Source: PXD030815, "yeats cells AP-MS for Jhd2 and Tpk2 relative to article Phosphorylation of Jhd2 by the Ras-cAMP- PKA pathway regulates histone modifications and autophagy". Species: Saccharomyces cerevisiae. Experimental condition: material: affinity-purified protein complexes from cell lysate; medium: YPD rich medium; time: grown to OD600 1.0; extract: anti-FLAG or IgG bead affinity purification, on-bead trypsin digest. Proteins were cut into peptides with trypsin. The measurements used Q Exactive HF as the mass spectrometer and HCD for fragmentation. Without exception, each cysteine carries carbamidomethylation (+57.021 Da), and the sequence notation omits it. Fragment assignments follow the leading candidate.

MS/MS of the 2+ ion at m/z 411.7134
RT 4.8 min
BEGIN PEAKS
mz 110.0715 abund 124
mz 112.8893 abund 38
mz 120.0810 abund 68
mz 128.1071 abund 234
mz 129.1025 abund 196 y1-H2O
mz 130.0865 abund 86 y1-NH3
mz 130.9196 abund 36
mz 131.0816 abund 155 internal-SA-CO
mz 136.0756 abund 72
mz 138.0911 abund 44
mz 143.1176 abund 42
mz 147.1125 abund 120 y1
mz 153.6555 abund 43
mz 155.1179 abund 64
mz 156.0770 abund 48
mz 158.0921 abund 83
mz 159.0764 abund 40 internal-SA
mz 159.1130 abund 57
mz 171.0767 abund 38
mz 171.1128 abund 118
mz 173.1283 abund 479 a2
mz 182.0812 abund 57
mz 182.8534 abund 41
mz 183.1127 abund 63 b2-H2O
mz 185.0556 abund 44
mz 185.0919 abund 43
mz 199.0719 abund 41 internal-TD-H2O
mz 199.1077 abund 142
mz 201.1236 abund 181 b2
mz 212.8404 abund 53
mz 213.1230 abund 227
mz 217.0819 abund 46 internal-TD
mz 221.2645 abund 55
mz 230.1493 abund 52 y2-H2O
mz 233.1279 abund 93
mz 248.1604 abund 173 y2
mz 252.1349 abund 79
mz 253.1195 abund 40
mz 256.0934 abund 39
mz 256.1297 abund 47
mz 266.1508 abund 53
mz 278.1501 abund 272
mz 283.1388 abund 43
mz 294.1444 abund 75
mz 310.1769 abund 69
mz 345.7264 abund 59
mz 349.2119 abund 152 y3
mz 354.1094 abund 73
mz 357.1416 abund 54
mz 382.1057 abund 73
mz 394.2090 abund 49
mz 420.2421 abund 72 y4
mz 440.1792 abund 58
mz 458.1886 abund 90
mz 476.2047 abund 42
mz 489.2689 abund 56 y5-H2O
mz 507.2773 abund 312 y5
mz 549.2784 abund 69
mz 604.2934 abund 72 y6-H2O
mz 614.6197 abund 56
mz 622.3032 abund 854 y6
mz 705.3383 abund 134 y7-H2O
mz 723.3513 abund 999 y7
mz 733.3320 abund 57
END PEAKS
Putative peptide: VTDSATTK
Estimated confidence: near certain, 99%
PTMs: none; Molecular formula: C33H59N9O15; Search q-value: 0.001; Source protein: Suppressor protein STM1 (STM1, P39015); Residues: 76-83; Species: Saccharomyces cerevisiae; Observed mass: 821.412 Da; Specificity: one end was not made by the enzyme